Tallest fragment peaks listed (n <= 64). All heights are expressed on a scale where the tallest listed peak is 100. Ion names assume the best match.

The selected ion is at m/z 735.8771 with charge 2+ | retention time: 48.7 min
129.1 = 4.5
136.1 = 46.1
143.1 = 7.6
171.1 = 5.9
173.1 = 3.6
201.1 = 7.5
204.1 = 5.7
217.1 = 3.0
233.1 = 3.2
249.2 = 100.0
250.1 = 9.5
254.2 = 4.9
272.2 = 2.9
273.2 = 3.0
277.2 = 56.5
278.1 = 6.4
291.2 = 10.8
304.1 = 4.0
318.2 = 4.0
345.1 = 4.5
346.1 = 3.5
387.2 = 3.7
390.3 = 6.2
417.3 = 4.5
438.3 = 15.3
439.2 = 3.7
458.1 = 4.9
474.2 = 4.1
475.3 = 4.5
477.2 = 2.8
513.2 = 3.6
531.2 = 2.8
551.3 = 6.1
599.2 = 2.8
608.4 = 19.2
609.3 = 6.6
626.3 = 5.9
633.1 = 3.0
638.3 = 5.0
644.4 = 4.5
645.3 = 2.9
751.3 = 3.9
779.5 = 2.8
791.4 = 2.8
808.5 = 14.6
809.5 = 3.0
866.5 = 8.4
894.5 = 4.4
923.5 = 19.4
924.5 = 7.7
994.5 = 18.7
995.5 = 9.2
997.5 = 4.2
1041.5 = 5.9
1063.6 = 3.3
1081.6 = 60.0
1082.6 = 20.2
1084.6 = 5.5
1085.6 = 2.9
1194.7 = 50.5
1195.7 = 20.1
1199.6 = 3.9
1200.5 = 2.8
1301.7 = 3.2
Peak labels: y1-18 129.1, y2 204.1, a2 249.2, y3-18 273.2, b2 277.2, y3 291.2, b3 390.3, y4 438.3, y4 isotope 439.2, b4 477.2, y5 551.3, y6 608.4, y6 isotope 609.3, y8-17 791.4, y8 808.5, y8 isotope 809.5, y9 923.5, y9 isotope 924.5, y10 994.5, y10 isotope 995.5, y11-18 1063.6, y11 1081.6, y11 isotope 1082.6, y12 1194.7, y12 isotope 1195.7
Possible identities:
#1 YIISADAEGLFSGK, probability 0.99
PTMs: none
Chemical formula: C67H103N15O22
Protein: Major tropism determinant N-terminal domain-containing protein (Ccel_1095, B8HZV4)
Location: 202-215
Organism: Ruminiclostridium cellulolyticum
Order not shown by the fragments: Y1-I2, A7-E8, G13-K14

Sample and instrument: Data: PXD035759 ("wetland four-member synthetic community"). Experimental condition: organism: Ruminiclostridium cellulolyticum + Desulfovibrio vulgaris + Methanospirillum hungatei + Methanosaeta concilii; strain: H10 + Hildenborough + JF-1 + GP6; material: cells (quad-culture cell pellet); medium: modified VM medium with 10 g/L cellulose. Proteins were subjected to digestion with trypsin. Precursors were fragmented using HCD; instrument: LTQ Orbitrap Elite. Fragments were measured at unit resolution, so match them within 0.5 m/z.